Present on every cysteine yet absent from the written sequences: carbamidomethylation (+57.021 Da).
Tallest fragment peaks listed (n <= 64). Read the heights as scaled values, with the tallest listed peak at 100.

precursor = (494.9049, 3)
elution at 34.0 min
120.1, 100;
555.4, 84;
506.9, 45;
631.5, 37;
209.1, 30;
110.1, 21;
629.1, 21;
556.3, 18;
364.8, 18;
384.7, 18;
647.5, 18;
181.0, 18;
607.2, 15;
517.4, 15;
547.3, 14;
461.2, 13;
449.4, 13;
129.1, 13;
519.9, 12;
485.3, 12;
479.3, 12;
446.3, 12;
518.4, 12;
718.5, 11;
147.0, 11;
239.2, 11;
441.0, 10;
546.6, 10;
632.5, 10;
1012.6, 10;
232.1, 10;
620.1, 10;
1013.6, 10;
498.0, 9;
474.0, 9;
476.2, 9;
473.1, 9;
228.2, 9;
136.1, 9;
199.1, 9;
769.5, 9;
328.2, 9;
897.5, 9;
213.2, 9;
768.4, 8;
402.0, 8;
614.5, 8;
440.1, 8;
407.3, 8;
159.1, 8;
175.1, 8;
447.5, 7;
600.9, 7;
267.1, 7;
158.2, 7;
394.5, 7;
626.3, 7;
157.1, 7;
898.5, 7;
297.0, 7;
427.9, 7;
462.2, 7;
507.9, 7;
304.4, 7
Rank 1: EPFPDEHNATLGR
ID confidence: 99%
PTMs: none; Calculated mass: 1481.6899 Da; Cleavages seen: 10 of 12; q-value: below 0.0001; From protein: Myosin light chain 3, related protein (TGME49_250840, S8EP93); Protein positions: 154-166; Species: Toxoplasma gondii; Neutral mass: 1481.693 Da; Order not fixed by the main ion series: E1-P2, T10-L11
Annotation:
Imm-H: 110.1
Imm-F: 120.1
y1-H2O: 157.1
y1-NH3: 158.2
y1: 175.1
a2: 199.1
b2-H2O: 209.1
y2: 232.1
y3-NH3: 328.2
y7 2+: 384.7
y4: 446.3
y8 2+: 449.4
y9 2+: 506.9
y5: 517.4
y10 2+: 555.4
b11 2+: 626.3
y11 2+: 629.1
y6: 631.5
y6 M+1: 632.5
y7: 768.4
y8: 897.5
y9: 1012.6

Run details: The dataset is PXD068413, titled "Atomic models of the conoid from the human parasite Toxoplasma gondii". Sample source (organism): Toxoplasma gondii. Proteolysis was carried out with trypsin. Instrument for these spectra: Orbitrap Eclipse. MS2 resolution: low (0.5 m/z tolerance).